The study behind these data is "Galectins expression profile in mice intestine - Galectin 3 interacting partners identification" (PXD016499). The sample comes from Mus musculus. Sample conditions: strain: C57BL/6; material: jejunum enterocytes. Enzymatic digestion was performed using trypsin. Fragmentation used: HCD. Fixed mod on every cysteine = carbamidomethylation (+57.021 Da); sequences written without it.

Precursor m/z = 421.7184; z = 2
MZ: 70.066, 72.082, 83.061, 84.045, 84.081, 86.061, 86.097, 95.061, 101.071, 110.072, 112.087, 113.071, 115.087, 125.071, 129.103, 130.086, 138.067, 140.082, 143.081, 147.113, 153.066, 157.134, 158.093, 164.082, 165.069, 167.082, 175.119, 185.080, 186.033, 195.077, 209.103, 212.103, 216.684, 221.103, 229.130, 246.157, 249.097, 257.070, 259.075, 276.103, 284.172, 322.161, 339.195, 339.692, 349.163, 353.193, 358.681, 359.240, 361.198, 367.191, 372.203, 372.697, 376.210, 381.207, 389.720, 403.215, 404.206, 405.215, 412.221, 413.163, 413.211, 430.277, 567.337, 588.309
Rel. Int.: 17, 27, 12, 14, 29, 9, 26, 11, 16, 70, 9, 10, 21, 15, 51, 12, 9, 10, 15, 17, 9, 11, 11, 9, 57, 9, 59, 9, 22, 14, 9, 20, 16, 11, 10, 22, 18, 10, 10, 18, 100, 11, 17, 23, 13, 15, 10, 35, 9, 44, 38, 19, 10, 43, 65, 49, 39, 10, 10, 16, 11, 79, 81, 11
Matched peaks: y1 (175.12); y2 (246.16); y3 (359.24); y4 (430.28); y5 (567.34); y5^2+ (284.17); b2 (276.10); b3 (413.16); y1-NH3 (158.09); y2-NH3 (229.13); y6-NH3^2+ (339.69); b2-CH4SO (212.10); b2-NH3 (259.08); b3-CH4SO (349.16); precursor-CH4SO^2+ (389.72); precursor-NH3^2+ (413.21); immonium Q-NH3 (84.05); immonium L/I (86.10); immonium Q (101.07); immonium H (110.07); immonium R-NH3 (112.09)
Leading candidate: M[+15.9949]QHAIAR [confident]
Elemental formula: C34H59N13O10S; Calculated monoisotopic mass: 841.4229 Da; Intensity explained: 47%; Bond coverage: 5 of 6; From protein: Pyruvate kinase PKLR (Pklr, P53657); Protein positions: 420-426; Protein's organism: Mus musculus